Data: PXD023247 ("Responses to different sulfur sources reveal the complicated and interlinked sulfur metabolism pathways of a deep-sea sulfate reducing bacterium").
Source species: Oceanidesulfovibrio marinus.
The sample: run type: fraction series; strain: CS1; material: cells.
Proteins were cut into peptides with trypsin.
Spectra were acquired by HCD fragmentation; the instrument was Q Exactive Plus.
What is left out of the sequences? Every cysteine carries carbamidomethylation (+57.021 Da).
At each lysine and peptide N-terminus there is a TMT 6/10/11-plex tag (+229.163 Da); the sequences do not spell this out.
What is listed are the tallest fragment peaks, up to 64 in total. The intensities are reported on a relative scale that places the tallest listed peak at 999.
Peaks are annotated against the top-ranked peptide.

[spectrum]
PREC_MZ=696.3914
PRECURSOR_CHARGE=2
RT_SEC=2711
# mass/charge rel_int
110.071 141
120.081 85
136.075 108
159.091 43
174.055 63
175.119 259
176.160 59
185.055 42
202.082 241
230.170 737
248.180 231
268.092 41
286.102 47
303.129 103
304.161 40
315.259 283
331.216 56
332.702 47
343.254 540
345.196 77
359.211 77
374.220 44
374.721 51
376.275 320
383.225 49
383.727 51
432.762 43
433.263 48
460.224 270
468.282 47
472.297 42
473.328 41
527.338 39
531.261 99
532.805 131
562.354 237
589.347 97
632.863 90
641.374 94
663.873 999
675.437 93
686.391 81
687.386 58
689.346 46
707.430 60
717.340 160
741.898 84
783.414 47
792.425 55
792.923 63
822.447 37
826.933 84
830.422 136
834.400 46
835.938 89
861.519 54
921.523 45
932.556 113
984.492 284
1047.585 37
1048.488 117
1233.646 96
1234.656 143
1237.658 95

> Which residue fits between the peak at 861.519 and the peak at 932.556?
Measured gap 71.037 versus residue mass 71.037: a match to alanine (A).

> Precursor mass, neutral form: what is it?
It comes to 1390.768 Da, via (m/z − 1.00728) × 2.

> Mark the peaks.
376.275 = y1 +K, 562.354 = y2 +W, 675.437 = y3 +I, 861.519 = y4 +W, 932.556 = y5 +A, 1047.585 = y6 +D, 345.196 = b1 +D, 460.224 = b2 +D, 531.261 = b3 +A, 717.340 = b4 +W, 830.422 = b5 +I, 689.346 = a4, 687.386 = parent-18^2, 159.091 = imm W, 230.170 = cleaved tag

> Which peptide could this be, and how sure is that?
DDAWIWK
Match confidence: 99%